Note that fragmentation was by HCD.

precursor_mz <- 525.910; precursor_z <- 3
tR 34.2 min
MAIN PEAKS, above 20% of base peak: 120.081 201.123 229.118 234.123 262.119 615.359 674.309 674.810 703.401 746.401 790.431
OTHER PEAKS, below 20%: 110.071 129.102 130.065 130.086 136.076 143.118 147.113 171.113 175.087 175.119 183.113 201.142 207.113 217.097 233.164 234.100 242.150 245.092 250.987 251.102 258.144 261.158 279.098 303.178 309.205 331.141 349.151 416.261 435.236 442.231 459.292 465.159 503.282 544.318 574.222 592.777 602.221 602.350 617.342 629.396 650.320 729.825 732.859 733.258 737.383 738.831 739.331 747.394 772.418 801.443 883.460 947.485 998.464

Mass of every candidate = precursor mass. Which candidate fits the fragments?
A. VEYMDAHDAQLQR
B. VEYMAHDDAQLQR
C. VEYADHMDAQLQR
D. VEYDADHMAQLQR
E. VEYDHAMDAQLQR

Option D. A count of matched b and y ions gives 9 for A, 9 for B, 10 for C, 12 for D and 9 for E.

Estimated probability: 0.99
Annotation: 110.071 -> Imm-H | 136.076 -> Imm-Y | 175.119 -> y1 | 201.123 -> a2 | 229.118 -> b2 | 303.178 -> y2 | 331.141 -> internal MAQ | 416.261 -> y3 | 442.231 -> y7^2 | 465.159 -> internal YDAD | 544.318 -> y4 | 592.777 -> y10^2 | 615.359 -> y5 | 674.309 -> y11^2 | 674.810 -> y11^2+i | 729.825 -> y12-H2O^2 | 738.831 -> y12^2 | 739.331 -> y12^2+i | 746.401 -> y6 | 883.460 -> y7